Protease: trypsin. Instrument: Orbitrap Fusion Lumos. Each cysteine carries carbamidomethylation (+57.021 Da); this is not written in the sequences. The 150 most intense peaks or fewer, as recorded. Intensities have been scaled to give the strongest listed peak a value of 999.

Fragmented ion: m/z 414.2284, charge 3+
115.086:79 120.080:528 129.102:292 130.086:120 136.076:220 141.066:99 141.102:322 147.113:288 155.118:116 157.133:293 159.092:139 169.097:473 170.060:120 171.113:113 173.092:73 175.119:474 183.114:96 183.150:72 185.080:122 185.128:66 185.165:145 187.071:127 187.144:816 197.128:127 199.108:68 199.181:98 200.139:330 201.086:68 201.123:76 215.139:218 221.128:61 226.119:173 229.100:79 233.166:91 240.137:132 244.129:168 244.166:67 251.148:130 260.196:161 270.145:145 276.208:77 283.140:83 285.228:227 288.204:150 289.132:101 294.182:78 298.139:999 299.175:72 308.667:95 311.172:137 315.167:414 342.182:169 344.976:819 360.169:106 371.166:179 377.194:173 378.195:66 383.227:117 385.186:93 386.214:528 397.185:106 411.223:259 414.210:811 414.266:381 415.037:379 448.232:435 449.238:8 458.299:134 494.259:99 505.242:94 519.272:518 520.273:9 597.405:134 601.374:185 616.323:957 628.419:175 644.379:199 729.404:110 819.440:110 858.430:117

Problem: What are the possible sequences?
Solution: TLPAEIPAAAMR
Conf.: 99%

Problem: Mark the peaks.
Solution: 298.139 is PAE internal, 616.323 is y(6), 187.144 is a(2), 519.272 is y(5), 175.119 is y(1), 448.232 is y(4), 411.223 is LPAE internal, 215.139 is b(2), 377.194 is y(3), 311.172 is PAAA internal, 197.128 is b(2)-H2O, 383.227 is b(4), 729.404 is y(7), 360.169 is y(3)-NH3, 289.132 is y(2)-NH3, 494.259 is b(5)-H2O, 308.667 is y(6)++, 294.182 is b(3)-H2O, 378.195 is y(3) isotope, 520.273 is y(5) isotope, 449.238 is y(4) isotope

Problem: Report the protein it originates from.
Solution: Testicular haploid expressed gene protein (g.28744, A0A1B6FJA8, Cuerna arida), residues 42 to 53 (shared; other genes: 1).

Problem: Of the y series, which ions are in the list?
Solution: y1, y3, y4, y5, y6 and y7.